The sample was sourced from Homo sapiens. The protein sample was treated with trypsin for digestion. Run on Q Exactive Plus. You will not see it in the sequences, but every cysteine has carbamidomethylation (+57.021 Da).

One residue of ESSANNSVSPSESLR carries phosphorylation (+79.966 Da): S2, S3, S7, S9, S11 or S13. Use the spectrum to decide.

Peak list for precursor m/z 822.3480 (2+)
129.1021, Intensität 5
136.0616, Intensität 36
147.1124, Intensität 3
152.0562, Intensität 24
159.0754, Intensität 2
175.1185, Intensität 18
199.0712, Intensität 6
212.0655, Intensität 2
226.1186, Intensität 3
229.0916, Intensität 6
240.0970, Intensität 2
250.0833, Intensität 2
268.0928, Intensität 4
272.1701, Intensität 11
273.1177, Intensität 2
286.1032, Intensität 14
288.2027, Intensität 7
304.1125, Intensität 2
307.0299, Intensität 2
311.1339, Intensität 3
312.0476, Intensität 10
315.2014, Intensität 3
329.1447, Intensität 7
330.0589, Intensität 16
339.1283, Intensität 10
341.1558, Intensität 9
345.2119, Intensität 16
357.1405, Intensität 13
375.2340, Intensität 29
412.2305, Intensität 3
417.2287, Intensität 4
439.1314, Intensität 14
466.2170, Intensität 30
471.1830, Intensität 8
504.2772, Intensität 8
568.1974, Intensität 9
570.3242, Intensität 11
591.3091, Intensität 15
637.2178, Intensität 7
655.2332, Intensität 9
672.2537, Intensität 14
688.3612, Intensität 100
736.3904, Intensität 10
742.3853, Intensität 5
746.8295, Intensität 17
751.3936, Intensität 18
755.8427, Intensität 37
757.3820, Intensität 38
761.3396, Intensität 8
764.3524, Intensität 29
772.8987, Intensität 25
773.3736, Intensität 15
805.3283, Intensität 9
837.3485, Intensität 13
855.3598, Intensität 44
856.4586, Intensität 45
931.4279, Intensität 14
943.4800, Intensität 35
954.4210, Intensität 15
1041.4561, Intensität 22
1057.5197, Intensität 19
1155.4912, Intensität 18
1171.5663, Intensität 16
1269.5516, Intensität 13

Modification site S9, peptide ESSANNSVS(ph)PSESLR. Ion(s) y7 at 855.3598 and y8 at 954.4210: match for S9, no match for S7. Placement on S9 fits y5 at 591.3091 and y6 at 688.3612; placement on S11 does not. A modification at S9 accounts for y3 at 375.2340, y5 at 591.3091 and y6 at 688.3612, whereas one at S13 does not.

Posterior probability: 99%
Marked peaks:
175.1185: y1
288.2027: y2
375.2340: y3
504.2772: y4
591.3091: y5
688.3612: y6
855.3598: y7
954.4210: y8
1041.4561: y9
1155.4912: y10
1269.5516: y11
304.1125: b3
757.3820: y7-H3PO4
837.3485: y7-H2O
856.4586: y8-H3PO4
943.4800: y9-H3PO4
1057.5197: y10-H3PO4
1171.5663: y11-H3PO4
199.0712: b2-H2O
286.1032: b3-H2O
357.1405: b4-H2O
471.1830: b5-H2O
672.2537: b7-H2O
159.0754: internal-SA
229.0916: internal-NN
273.1177: internal-SAN